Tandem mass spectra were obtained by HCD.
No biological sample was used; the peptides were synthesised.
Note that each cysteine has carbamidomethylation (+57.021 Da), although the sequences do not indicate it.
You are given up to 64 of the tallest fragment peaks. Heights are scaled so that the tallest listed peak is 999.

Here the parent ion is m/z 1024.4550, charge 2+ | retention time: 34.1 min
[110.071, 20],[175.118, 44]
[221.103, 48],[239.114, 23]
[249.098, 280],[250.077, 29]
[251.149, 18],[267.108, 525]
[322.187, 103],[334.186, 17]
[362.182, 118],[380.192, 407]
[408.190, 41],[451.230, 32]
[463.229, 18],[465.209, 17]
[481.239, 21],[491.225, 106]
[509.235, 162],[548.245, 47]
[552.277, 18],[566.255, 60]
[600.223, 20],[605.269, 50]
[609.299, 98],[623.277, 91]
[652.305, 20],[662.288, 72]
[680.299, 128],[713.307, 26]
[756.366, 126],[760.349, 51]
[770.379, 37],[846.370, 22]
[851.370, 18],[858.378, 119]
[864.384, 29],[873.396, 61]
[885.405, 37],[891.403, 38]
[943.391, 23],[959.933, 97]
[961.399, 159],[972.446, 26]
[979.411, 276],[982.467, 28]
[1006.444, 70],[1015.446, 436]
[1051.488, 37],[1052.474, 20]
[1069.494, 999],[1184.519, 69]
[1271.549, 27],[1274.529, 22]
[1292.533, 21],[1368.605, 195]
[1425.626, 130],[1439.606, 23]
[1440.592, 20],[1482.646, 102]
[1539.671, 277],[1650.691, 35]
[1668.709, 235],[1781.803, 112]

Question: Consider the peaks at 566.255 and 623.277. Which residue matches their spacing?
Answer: The residue matching the gap of 57.022 is glycine (G), residue mass 57.021.

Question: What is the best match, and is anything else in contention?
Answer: EHIEGGGPSDPSEFGTEFR 0.99

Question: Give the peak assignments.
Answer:
175.12	y1+
322.19	y2+
451.23	y3+
552.28	y4+
609.30	y5+
756.37	y6+
885.41	y7+
972.45	y8+
1069.49	y9+
1184.52	y10+
1271.55	y11+
1368.61	y12+
1425.63	y13+
1482.65	y14+
1539.67	y15+
1668.71	y16+
1781.80	y17+
891.40	y17++
959.93	y18++
267.11	b2+
380.19	b3+
509.24	b4+
566.26	b5+
623.28	b6+
680.30	b7+
864.38	b9+
979.41	b10+
1292.53	b13+
1439.61	b14+
1051.49	y9-H2O+
1052.47	y9-NH3+
1650.69	y16-H2O+
249.10	b2-H2O+
362.18	b3-H2O+
491.23	b4-H2O+
548.25	b5-H2O+
605.27	b6-H2O+
662.29	b7-H2O+
846.37	b9-H2O+
961.40	b10-H2O+
1274.53	b13-H2O+
239.11	a2+
481.24	a4+
652.31	a7+
1015.45	precursor-H2O++
251.15	int HI
110.07	imm. H

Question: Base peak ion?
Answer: The peak at m/z 1069.494 is the ion y9+, which here means the last 9 residues (PSEFGTEFR), charge 1+.